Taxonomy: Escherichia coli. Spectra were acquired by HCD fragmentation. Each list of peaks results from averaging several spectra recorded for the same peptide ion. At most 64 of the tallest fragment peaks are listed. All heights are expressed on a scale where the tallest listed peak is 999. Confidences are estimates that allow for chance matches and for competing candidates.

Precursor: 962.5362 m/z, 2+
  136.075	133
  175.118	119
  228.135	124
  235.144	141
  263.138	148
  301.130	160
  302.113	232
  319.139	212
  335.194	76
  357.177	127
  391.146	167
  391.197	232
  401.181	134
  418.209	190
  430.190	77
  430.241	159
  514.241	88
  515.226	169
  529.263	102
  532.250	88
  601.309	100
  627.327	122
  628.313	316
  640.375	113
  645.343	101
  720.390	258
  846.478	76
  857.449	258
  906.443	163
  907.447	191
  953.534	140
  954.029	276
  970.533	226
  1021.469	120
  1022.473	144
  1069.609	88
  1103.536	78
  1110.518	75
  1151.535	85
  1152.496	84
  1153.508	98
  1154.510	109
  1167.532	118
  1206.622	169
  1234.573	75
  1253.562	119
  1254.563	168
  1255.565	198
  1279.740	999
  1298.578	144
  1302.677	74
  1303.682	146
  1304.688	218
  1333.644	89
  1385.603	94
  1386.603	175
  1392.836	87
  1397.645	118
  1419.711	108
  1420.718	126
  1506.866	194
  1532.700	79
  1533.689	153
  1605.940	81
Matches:
- QW[Trp->Kynurenin]VNLPLVLHGASGLSTK (0.99)
Calculated mass: 1923.0578 Da | Share of listed intensity explained: 48% | Cleavages seen: 9 of 17 | Source protein: D-tagatose-1,6-bisphosphate aldolase subunit GatY (gatY, P0C8J6)
Labelled peaks:
int(NL) 228.135
b2-H2O 301.130
b2-NH3 302.113
b2 319.139
y3 335.194
b3-NH3 401.181
b3 418.209
b4-H2O 514.241
b4-NH3 515.226
b4 532.250
b5-H2O 627.327
b5-NH3 628.313
y13++ 640.375
b5 645.343
y8 720.390
y9 857.449
prec-H2O++ 953.534
prec-NH3++ 954.029
y10 970.533
y11 1069.609
y13 1279.740
y14 1392.836
y15 1506.866
y16 1605.940